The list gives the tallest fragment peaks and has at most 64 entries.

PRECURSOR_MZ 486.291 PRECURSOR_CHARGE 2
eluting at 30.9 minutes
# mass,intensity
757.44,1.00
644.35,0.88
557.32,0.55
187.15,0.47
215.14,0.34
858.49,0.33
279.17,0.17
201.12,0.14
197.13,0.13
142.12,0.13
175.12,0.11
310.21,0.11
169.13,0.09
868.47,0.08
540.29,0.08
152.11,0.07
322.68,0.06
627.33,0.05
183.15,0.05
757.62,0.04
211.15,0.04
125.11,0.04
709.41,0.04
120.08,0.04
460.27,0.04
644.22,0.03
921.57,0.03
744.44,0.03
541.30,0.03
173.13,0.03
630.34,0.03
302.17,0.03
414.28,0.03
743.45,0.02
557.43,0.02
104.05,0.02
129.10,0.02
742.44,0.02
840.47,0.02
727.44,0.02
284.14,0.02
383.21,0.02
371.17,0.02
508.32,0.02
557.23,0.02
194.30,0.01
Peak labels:
  175.12 y1
  460.27 y3
  557.32 y4
  279.17 y4(2+)
  644.35 y5
  322.68 y5(2+)
  757.44 y6
  858.49 y7
  215.14 b2
  540.29 y4-17
  627.33 y5-17
  197.13 b2-18
  310.21 b3-18
  187.15 a2
  173.13 IS-28 internal
  201.12 IS internal
  302.17 TIS internal
  371.17 SPW internal
  383.21 PWV internal
Proposed peptide: LTISPWVR
Confidence in the match: 0.99
Calculated monoisotopic mass: 970.5600 Da
Share of listed intensity explained: 82%
Backbone bonds with an ion: 6 of 7
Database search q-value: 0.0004
Measured neutral mass: 970.567 Da

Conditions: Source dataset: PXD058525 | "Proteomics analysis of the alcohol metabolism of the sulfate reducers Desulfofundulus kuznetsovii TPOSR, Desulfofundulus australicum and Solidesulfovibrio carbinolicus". Experimental condition: material: cells; genotype: wild type; treatment: electron donor: methanol; dose: 20 mM; medium: sulfate basal medium with cobalt and vitamin B12; time: mid-exponential phase. enzyme=trypsin. Fragment spectra were generated by HCD and measured on Orbitrap Exploris 480.